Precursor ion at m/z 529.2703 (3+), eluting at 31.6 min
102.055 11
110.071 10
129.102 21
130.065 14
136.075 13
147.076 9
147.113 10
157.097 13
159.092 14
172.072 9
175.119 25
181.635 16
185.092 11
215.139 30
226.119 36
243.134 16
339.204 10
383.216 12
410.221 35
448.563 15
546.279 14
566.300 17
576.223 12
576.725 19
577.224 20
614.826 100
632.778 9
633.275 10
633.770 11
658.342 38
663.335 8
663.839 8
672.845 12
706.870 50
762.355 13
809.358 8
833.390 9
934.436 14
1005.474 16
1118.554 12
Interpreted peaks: 102.055 imm. E, 110.071 imm. H, 136.075 imm. Y, 175.119 y_1, 215.139 a_2, 243.134 b_2, 339.204 int PQI, 383.216 y_3, 448.563 y_12^3, 546.279 y_4, 663.335 y_12-H2O^2, 663.839 y_12-H2O^2 isotope, 762.355 y_6, 833.390 y_7, 934.436 y_8, 1005.474 y_9, 1118.554 y_10
Leading candidate: LEPQIATASEYAHR (confidence 99%)
Calculated monoisotopic mass: 1584.7896 Da
Precursor error: -0.3 ppm
Matched intensity: 32%
Species: Mus musculus
Order not fixed by the main ion series: L1-E2, P3-Q4, S9-E10, A12-H13

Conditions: The biological material was derived from Mus musculus. The proteins had been digested by trypsin. Data were collected with HCD fragmentation on Orbitrap Eclipse.